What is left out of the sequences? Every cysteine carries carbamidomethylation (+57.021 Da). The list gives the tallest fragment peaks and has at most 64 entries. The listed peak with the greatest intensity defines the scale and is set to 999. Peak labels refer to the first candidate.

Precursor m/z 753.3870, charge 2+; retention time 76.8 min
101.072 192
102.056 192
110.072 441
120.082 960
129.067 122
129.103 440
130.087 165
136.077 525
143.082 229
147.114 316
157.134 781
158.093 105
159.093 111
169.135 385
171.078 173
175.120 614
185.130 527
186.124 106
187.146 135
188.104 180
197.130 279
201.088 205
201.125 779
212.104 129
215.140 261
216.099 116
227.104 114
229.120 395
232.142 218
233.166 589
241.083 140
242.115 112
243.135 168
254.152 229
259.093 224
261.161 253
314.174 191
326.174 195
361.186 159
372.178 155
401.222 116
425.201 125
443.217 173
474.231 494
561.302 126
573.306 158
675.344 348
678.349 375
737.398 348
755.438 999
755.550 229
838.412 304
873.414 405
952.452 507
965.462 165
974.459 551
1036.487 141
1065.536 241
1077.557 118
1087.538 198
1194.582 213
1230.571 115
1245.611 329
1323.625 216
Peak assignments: 102.056 [imm E], 120.082 [imm F], 158.093 [y1-NH3], 175.120 [y1], 233.166 [a2], 261.161 [b2], 326.174 [int(EVP)], 401.222 [b4-H2O], 474.231 [y4], 573.306 [y5], 873.414 [y8], 974.459 [y9], 1087.538 [y10], 1245.611 [y12]
Putative peptide: FLGTLTGNEVPSDR (firm)
Formula: C65H104N18O23
Precursor error: +4.8 ppm
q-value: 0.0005
Taxon: Candida albicans
Neutral mass: 1504.759 Da

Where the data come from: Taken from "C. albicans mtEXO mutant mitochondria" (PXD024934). The sample material stems from Candida albicans. Sample details: material: isolated mitochondria; extract: FASP trypsin digest. For digestion, trypsin was used. Instrument and fragmentation method: LTQ Orbitrap Elite, HCD.